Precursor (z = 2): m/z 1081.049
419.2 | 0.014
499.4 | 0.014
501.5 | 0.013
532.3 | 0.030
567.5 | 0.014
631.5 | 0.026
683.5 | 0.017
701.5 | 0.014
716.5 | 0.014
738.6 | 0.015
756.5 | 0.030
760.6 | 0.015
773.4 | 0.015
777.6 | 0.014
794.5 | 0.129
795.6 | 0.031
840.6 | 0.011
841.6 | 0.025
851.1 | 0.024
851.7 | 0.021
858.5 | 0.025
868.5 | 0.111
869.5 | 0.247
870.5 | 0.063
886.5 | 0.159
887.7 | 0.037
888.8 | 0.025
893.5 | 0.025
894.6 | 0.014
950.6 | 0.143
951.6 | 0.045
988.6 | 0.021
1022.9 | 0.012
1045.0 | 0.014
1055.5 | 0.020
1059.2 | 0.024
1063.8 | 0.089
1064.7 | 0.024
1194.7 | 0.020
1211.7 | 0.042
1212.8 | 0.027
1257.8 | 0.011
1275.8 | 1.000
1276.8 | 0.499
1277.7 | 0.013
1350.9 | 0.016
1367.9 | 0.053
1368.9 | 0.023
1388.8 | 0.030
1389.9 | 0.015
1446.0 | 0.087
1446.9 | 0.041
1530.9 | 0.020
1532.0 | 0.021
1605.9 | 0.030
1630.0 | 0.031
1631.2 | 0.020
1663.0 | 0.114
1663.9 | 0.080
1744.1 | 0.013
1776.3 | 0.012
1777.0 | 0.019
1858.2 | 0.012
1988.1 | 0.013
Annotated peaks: 532.3 y4+ | 631.5 y5+ | 794.5 y6+ | 893.5 y7+ | 950.6 y8+ | 1063.8 y9+ | 1275.8 y11+ | 1388.8 y12+ | 1446.0 y13+ | 1605.9 y14+ | 1663.0 y15+ | 988.6 y18++ | 499.4 b5+ | 886.5 b9+ | 1211.7 b12+ | 1367.9 b14+ | 1530.9 b15+ | 1630.0 b16+ | 756.5 b8-NH3+ | 868.5 b9-H2O+ | 869.5 b9-NH3+ | 1194.7 b12-NH3+ | 858.5 a9+ | 795.6 y6+ M+1 | 870.5 b9-NH3+ M+1 | 887.7 b9+ M+1 | 894.6 y7+ M+1 | 951.6 y8+ M+1 | 1064.7 y9+ M+1 | 1212.8 b12+ M+1 | 1276.8 y11+ M+1 | 1368.9 b14+ M+1 | 1389.9 y12+ M+1 | 1446.9 y13+ M+1 | 1532.0 b15+ M+1 | 1663.9 y15+ M+1
Best hit: ANSLIGC(cam)GIPDLGVYVLDER (0.99)
Molecular formula: C94H153N25O31S | Bonds covered: 12 of 19 | Protein match: Dimodular nonribosomal peptide synthase (dhbF, P45745) | Location: 1842-1861 | Order not shown by the fragments: A1-N2, S3-I5, P10-D11, L17-R20

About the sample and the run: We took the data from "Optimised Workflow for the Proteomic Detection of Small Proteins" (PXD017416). Taxonomy: Bacillus subtilis subsp. subtilis str. 168. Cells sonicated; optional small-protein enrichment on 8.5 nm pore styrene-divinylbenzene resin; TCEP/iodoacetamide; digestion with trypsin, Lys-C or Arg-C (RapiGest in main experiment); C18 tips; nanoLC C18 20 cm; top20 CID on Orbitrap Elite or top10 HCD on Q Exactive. Sample details: strain: 168 trp+; material: cells; extract: trypsin digest; method: LTQ Orbitrap Elite, CID. The digest was prepared with trypsin. Fragmentation was done with CID. MS2 resolution: low (0.5 m/z tolerance).